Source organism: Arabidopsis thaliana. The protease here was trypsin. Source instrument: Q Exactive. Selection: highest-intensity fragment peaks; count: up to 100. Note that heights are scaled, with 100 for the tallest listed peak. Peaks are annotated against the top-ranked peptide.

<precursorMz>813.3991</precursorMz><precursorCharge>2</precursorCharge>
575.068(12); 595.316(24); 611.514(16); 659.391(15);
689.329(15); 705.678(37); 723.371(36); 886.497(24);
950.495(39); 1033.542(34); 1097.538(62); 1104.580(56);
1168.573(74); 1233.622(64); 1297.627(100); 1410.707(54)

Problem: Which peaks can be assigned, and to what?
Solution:
595.316,y5
723.371,y6
950.495,y8
1033.542,y9-64
1097.538,y9
1104.580,y10-64
1168.573,y10
1233.622,y11-64
1297.627,y11
1410.707,y12

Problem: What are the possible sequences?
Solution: SQIEAM[+15.9949]NIQM[+15.9949]STLK - 0.99

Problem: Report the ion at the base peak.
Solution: The peak at m/z 1297.627 is y11: the last 11 residues (EAMNIQMSTLK), charge 1+.

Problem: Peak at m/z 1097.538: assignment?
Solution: For m/z 1097.538, the assignment is y9: the last 9 residues (MNIQMSTLK), charge 1+.